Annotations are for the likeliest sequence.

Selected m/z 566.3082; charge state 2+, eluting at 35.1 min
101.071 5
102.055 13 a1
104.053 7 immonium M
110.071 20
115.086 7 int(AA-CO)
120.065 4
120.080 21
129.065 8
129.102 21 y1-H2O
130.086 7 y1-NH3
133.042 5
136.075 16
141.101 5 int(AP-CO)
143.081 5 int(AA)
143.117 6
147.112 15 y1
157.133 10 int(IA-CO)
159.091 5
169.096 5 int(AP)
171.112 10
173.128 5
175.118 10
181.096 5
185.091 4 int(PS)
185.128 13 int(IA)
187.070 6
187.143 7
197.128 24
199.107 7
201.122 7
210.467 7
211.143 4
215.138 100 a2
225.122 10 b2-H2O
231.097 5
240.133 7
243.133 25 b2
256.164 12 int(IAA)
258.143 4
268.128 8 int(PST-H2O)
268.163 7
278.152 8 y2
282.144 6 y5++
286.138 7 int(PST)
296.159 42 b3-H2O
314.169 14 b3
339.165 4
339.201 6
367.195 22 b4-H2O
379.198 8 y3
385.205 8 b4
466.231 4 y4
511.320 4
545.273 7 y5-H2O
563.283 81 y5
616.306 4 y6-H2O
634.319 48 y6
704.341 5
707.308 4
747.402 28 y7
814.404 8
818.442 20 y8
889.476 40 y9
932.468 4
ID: EIAALAPSTMK
Confidence in the match: 0.99
Modifications: none; Molecular formula: C49H86N12O16S; Monoisotopic mass: 1130.6005 Da; Error: +1.1 ppm; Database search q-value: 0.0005; Precursor neutral mass: 1130.602 Da

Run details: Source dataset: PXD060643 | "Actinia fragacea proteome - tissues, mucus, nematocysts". Sample: Actinia fragacea. Experimental condition: extract: SDT buffer protein extract, trypsin digest. The protease used was trypsin. Source instrument: Q Exactive HF.